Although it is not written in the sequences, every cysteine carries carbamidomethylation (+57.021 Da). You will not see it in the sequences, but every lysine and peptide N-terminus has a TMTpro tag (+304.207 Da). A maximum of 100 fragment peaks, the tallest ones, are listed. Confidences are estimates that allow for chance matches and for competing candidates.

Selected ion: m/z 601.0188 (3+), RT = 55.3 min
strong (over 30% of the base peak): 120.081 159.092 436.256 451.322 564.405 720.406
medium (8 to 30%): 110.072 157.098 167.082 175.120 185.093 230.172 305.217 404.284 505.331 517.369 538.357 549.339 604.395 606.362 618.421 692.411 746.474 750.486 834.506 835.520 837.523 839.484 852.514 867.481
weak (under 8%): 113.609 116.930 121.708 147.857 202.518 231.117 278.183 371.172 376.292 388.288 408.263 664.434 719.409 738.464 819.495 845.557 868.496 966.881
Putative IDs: {"MIGNFPSWLK": "99%"}
Mods: only the fixed ones | Molecular formula: C73[13C]14H135N15[15N]4O19S | Mass error: +5.1 ppm | Matched intensity: 71% | Bond coverage: 9 of 9 | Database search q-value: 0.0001 | From protein: Protein TANC2 (Tanc2, A2A690) | Organism: Mus musculus | Order taken from the database: none
Marked peaks: imm. F = 120.081, internal-PS-CO = 157.098, imm. W = 159.092, internal-PS-H2O = 167.082, internal-PS = 185.093, whole tag = 305.217, internal-PSW = 371.172, a1 = 408.263, b1 = 436.256, y1 = 451.322, b2 = 549.339, y2 = 564.405, b3 = 606.362, a4 = 692.411, b4 = 720.406, y3 = 750.486, y4 = 837.523, a5 = 839.484, b5 = 867.481

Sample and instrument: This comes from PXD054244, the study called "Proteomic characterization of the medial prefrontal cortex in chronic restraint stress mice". The sample derives from Mus musculus. The sample: material: medial prefrontal cortex. Protease: trypsin. For these measurements the instrument was Orbitrap Fusion Lumos.